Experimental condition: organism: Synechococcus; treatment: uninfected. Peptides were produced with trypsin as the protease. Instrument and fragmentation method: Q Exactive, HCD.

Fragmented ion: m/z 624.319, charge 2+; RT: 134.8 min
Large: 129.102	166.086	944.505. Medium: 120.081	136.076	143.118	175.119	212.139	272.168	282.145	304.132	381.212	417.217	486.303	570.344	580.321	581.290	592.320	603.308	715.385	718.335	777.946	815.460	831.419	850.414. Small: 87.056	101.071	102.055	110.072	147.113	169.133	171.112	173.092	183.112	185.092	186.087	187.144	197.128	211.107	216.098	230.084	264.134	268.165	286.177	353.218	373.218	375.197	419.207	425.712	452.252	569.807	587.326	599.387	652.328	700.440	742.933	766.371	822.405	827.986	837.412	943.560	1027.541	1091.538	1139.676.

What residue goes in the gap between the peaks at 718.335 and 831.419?
gap=113.084; residue=leucine or isoleucine (L/I); residue mass=113.084

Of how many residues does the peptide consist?
It has 10 residues.

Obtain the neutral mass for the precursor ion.
1246.623 Da, i.e. (m/z − 1.00728) × 2.

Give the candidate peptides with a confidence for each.
1. [+57.0215]-VM[+15.9949]IIDLDAER [0.85]

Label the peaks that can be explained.
| m/z | ion |
|---|---|
| 129.102 | a1 |
| 944.505 | y8 |
| 831.419 | y7 |
| 304.132 | b2 |
| 175.119 | y1 |
| 718.335 | y6 |
| 592.320 | precursor-CH4SO 2+ |
| 603.308 | y5 |
| 417.217 | b3 |
| 353.218 | b3-CH4SO |
| 375.197 | y3 |
| 1027.541 | y9-CH4SO |
| 102.055 | E immonium |
| 1091.538 | y9 |